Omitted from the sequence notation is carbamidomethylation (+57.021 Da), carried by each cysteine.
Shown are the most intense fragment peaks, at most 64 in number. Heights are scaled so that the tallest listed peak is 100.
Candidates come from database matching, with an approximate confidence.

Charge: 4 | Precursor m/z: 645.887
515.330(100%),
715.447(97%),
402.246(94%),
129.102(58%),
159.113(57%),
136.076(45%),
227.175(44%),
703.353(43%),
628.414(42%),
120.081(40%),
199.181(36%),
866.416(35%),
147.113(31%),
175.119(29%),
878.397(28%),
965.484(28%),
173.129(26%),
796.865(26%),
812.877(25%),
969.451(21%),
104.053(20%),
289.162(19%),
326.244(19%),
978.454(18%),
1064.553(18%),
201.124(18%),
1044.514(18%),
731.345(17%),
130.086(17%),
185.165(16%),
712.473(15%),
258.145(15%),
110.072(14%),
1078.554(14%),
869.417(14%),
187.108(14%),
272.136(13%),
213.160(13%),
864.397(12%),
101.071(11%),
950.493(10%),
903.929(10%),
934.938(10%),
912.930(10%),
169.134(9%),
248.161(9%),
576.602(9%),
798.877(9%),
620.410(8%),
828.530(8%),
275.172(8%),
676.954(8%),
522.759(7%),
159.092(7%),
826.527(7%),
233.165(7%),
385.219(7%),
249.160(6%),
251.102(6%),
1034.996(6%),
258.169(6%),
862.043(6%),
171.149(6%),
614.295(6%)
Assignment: LFREPSQADIALLKLSRPAIITK
Confidence in the match: 0.90
Not ruled out: none
Modifications: none; Chemical formula: C118H202N32O32; Theoretical neutral mass: 2579.5163 Da; Observed mass: 2579.519 Da; Order not shown by the fragments: L1-Q7, L13-I21
Assigned peaks:
mz,ion
101.07,immonium Q
120.08,immonium F
129.10,y1-H2O
130.09,y1-NH3
147.11,y1
233.17,a2
248.16,y2
522.76,b9(2+)
620.41,y11(2+)
676.95,y12(2+)
712.47,y13(2+)
826.53,y15(2+)
862.04,y16(2+)
1044.51,b9

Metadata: Proteolytic enzyme: trypsin. Acquired on Q Exactive HF-X.